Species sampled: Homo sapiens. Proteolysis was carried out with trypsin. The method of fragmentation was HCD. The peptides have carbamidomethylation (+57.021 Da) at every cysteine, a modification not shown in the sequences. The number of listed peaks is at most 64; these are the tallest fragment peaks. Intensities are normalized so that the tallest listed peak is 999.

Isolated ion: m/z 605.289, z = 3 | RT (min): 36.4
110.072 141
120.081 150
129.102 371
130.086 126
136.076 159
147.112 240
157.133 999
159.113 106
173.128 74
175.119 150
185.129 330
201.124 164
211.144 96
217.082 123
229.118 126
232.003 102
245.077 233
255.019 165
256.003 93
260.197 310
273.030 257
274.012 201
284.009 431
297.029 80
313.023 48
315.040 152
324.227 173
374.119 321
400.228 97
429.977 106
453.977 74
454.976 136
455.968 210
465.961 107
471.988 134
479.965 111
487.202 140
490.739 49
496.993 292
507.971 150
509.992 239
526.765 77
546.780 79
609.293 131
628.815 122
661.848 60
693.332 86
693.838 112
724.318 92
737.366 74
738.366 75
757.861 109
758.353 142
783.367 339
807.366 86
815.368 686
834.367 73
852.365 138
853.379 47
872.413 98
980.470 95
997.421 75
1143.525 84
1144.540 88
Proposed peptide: ALDEELYKQDSM[Oxidation]DLK (confident)
Modifications: oxidation on M12; Formula: C77H124N18O30S; Monoisotopic mass: 1812.8451 Da; Matched intensity: 48%; Backbone bonds with an ion: 11 of 14; Organism: Homo sapiens; Observed mass: 1812.845 Da; Order not fixed by the main ion series: A1-L2, S11-D13
Assignments: 129.102 is y1-H2O | 130.086 is y1-NH3 | 136.076 is imm. Y | 147.112 is y1 | 157.133 is a2 | 185.129 is b2 | 260.197 is y2 | 374.119 is internal DEE | 487.202 is internal LDEE | 490.739 is y8++ | 609.293 is y5 | 628.815 is y10++ | 693.332 is y11++ | 693.838 is y11++ isotope | 724.318 is y6 | 757.861 is y12++ | 783.367 is y13-CH4SO++ | 815.368 is y13++ | 834.367 is b14++ | 852.365 is y7 | 980.470 is y8 | 1143.525 is y9